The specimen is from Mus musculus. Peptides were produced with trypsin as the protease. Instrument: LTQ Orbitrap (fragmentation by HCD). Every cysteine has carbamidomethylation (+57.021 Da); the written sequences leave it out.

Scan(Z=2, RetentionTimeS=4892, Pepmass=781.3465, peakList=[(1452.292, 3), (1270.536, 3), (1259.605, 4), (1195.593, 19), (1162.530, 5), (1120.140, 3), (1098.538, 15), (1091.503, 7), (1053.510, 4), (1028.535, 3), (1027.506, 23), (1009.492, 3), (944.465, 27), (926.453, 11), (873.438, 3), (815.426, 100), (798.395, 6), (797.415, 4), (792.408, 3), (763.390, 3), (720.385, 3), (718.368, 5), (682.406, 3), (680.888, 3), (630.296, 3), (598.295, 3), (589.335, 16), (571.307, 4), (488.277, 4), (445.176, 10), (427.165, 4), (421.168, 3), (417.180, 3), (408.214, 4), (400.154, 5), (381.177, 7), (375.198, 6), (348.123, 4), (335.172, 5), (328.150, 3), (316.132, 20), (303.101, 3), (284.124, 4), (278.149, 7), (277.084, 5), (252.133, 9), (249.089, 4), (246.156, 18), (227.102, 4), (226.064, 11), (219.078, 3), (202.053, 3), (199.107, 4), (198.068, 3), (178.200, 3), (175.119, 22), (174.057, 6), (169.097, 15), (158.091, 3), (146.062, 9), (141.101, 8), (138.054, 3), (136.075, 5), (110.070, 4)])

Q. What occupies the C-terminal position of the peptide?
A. R (arginine).

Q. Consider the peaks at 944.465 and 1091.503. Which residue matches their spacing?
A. Delta = 147.038; match: methionine (M) with oxidation (residue mass 147.035).

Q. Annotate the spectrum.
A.
141.101 → int. PA-CO
146.062 → a1
158.091 → y1-NH3
169.097 → int. PA
174.057 → b1
175.119 → y1
199.107 → int. EP-CO
219.078 → int. AM[+15.9949]
227.102 → int. EP
246.156 → y2
249.089 → int. M[+15.9949]E-CO
277.084 → int. M[+15.9949]E
303.101 → b2
316.132 → int. PAM[+15.9949]
328.150 → int. PET
348.123 → int. AM[+15.9949]E
375.198 → y3
400.154 → b3
408.214 → y7++
445.176 → int. EPAM[+15.9949]
488.277 → y4
589.335 → y5
630.296 → y11++
718.368 → y6
797.415 → y7-H2O
798.395 → y7-NH3
815.426 → y7
926.453 → y8-H2O
944.465 → y8
1027.506 → y9-CH4SO
1091.503 → y9
1098.538 → y10-CH4SO
1162.530 → y10
1195.593 → y11-CH4SO
1259.605 → y11

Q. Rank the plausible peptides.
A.
#1 [+42.0106]-MEPAM[+15.9949]EPETLEAR, 0.99

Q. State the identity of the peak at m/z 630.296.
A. The peak at m/z 630.296 is assigned to y11++, which represents the last 11 residues (PAMEPETLEAR), charge 2+.

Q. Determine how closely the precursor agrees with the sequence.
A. Theoretical m/z 781.3473; mass error -1.0 ppm.

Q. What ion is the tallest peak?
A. The peak at m/z 815.426 is y7: the last 7 residues (PETLEAR), charge 1+.

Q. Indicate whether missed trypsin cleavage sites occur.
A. No missed cleavages.